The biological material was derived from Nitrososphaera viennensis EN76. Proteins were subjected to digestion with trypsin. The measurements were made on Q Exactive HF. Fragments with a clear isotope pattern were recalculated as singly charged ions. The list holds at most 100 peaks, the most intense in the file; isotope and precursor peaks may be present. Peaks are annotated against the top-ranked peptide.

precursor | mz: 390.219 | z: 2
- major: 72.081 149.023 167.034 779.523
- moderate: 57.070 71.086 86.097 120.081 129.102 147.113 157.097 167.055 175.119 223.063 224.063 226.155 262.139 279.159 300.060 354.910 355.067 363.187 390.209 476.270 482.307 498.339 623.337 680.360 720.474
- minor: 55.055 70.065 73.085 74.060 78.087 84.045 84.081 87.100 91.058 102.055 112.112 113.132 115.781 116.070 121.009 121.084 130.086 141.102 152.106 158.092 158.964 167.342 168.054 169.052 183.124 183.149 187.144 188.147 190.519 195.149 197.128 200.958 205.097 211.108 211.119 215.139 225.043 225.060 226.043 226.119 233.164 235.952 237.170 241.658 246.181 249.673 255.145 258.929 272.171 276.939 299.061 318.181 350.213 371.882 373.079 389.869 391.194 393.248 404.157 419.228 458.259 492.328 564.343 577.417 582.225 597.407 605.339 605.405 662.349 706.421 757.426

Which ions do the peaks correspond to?
147.113 is y1 +K; 262.139 is y2 +D; 363.187 is y3 +T; 476.270 is y4 +L; 623.337 is y5 +F; 680.360 is y6 +G; 157.097 is b2 +VG; 130.086 is y1-NH3; 458.259 is y4-H2O; 662.349 is y6-H2O; 129.102 is a2; 318.181 is int(GFL); 419.228 is int(GFLT); 72.081 is immonium V; 74.060 is immonium T; 84.081 is immonium K-NH3; 86.097 is immonium L/I; 120.081 is immonium F; 73.085 is immonium V M+1; 87.100 is immonium L/I M+1; 121.084 is immonium F M+1

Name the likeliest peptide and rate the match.
VGFLTDK
How sure: 0.99

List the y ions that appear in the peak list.
y1, y2, y3, y4, y5 and y6.

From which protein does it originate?
Small ribosomal subunit protein uS13 (rps13p, A0A060HPB0), residues 53 to 59.

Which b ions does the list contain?
b2.

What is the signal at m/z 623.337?
m/z 623.337: y5, the last 5 residues (FLTDK), charge 1+.